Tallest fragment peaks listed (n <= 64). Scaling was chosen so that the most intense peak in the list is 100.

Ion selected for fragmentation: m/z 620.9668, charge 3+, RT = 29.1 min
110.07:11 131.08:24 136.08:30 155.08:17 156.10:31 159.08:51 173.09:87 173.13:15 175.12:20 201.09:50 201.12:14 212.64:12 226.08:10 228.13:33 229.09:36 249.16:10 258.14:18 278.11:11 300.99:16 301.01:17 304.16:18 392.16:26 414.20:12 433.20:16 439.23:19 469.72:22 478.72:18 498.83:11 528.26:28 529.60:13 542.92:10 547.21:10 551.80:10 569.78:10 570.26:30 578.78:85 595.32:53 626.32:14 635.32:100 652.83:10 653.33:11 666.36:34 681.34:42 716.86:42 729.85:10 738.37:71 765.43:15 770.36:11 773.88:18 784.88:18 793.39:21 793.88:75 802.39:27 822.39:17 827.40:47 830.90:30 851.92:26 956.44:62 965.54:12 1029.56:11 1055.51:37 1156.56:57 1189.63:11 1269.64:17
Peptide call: AENNYLTVEGK[Lactyl]HEER (85%)
PTMs: lactylation on K11
Matched intensity: 58%
Bond coverage: 12 of 14
Measured neutral mass: 1859.879 Da
Stretches of unproven order: A1-E2, G10-K11
Labelled peaks:
110.07 11 imm H
131.08 24 ?
136.08 30 imm Y
155.08 17 ?
156.10 31 ?
159.08 51 ?
173.09 87 a2
173.13 15 internal TV-CO
175.12 20 y1
201.09 50 b2
201.12 14 internal TV
212.64 12 ?
226.08 10 ?
228.13 33 ?
229.09 36 internal NN
249.16 10 ?
258.14 18 internal GK[Lactyl]
278.11 11 internal NY
300.99 16 ?
301.01 17 ?
304.16 18 y2
392.16 26 internal NNY
414.20 12 y6^2+
433.20 16 y3
439.23 19 ?
469.72 22 y7-H2O^2+
478.72 18 y7^2+
498.83 11 ?
528.26 28 y8^2+
529.60 13 ?
542.92 10 ?
547.21 10 ?
551.80 10 ?
569.78 10 y9-H2O^2+
570.26 30 y4
578.78 85 y9^2+
595.32 53 ?
626.32 14 y10-H2O^2+
635.32 100 y10^2+
652.83 10 ?
653.33 11 ?
666.36 34 ?
681.34 42 ?
716.86 42 y11^2+
729.85 10 ?
738.37 71 ?
765.43 15 ?
770.36 11 b13-H2O^2+
773.88 18 y12^2+
784.88 18 ?
793.39 21 ?
793.88 75 ?
802.39 27 ?
822.39 17 y13-NH3^2+
827.40 47 y6
830.90 30 y13^2+
851.92 26 ?
956.44 62 y7
965.54 12 ?
1029.56 11 ?
1055.51 37 y8
1156.56 57 y9
1189.63 11 ?
1269.64 17 y10

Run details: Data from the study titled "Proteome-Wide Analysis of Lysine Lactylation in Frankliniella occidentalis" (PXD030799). The biological source of the sample is Frankliniella sp. BIOUG14947-G11. Conditions of this sample: material: whole insect; extract: anti-lactyllysine immunoaffinity enrichment. Digested with trypsin. Spectra from Q Exactive HF, fragmentation method HCD.